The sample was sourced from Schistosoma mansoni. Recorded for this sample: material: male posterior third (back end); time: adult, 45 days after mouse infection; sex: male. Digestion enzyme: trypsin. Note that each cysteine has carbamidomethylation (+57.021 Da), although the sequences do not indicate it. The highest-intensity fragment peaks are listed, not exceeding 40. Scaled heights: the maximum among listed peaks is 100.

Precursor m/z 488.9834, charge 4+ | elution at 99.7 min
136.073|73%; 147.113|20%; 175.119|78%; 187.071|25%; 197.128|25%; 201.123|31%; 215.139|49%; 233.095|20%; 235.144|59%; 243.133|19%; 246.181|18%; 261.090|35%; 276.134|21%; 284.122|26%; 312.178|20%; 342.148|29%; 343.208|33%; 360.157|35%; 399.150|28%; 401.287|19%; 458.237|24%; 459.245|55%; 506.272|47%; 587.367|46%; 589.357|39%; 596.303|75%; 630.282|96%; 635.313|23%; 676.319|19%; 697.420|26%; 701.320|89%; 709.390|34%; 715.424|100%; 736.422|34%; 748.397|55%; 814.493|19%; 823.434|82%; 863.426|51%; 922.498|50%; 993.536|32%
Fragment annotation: 175.12 -> y1+ | 312.18 -> y2+ | 459.25 -> y3+ | 596.30 -> y4+ | 709.39 -> y5+ | 823.43 -> y6+ | 922.50 -> y7+ | 993.54 -> y8+ | 261.09 -> b2+ | 360.16 -> b3+ | 342.15 -> b3-H2O+ | 233.10 -> a2+ | 284.12 -> internal PGE | 399.15 -> internal PGED
Candidates:
* EMVMPGEDAAVNLHFHR, 0.99
Bonds covered: 10 of 16 | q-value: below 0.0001 | Protein match: Elongation factor Tu (G4V780) | Protein's organism: Schistosoma mansoni | Measured neutral mass: 1951.904 Da | Stretches of unproven order: E1-M2, M4-A9